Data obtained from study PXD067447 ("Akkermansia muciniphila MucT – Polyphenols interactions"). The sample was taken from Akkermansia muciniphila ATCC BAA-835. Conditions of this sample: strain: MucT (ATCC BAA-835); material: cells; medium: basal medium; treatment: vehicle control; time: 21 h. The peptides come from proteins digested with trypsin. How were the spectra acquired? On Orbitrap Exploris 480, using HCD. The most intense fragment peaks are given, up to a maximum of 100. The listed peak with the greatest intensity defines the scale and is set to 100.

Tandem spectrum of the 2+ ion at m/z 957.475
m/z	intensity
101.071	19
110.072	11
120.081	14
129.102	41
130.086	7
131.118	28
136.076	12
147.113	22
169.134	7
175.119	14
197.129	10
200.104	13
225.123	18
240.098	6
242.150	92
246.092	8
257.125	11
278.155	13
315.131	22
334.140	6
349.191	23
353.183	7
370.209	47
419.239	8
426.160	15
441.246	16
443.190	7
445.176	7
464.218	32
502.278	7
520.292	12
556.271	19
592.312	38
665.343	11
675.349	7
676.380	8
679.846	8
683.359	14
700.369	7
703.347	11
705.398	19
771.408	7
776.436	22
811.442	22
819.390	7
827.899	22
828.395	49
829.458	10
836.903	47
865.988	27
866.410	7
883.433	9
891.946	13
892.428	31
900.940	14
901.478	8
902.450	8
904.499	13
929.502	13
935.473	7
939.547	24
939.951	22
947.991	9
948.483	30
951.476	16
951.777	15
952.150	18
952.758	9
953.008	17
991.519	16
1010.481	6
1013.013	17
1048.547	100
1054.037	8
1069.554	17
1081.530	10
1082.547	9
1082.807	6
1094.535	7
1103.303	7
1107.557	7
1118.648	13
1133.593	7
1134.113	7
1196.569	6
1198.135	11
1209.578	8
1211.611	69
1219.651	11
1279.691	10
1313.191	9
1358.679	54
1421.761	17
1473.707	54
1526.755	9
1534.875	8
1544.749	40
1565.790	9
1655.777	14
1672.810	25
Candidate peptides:
  LQQADFYGSQALKDAMK (0.99)
Chemical formula: C84H132N22O27S; Monoisotopic mass: 1912.9353 Da; Backbone bonds with an ion: 16 of 16; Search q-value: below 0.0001; Taxon: Akkermansia muciniphila; Order not fixed by the main ion series: none
Fragment annotation:
147.113 y1
278.155 y2
349.191 y3
464.218 y4
592.312 y5
705.398 y6
776.436 y7
904.499 y8
991.519 y9
1048.547 y10
1211.611 y11
1358.679 y12
679.846 y12++
1473.707 y13
1544.749 y14
1672.810 y15
836.903 y15++
900.940 y16++
242.150 b2
370.209 b3
441.246 b4
556.271 b5
703.347 b6
866.410 b7
129.102 y1-H2O
130.086 y1-NH3
1655.777 y15-NH3
827.899 y15-H2O++
828.395 y15-NH3++
892.428 y16-NH3++
225.123 b2-NH3
353.183 b3-NH3
675.349 a6
948.483 precursor-H2O++
200.104 internal QA
257.125 internal QQ
315.131 internal QAD
334.140 internal ADF
443.190 internal QQAD
101.071 imm(Q)
120.081 imm(F)
136.076 imm(Y)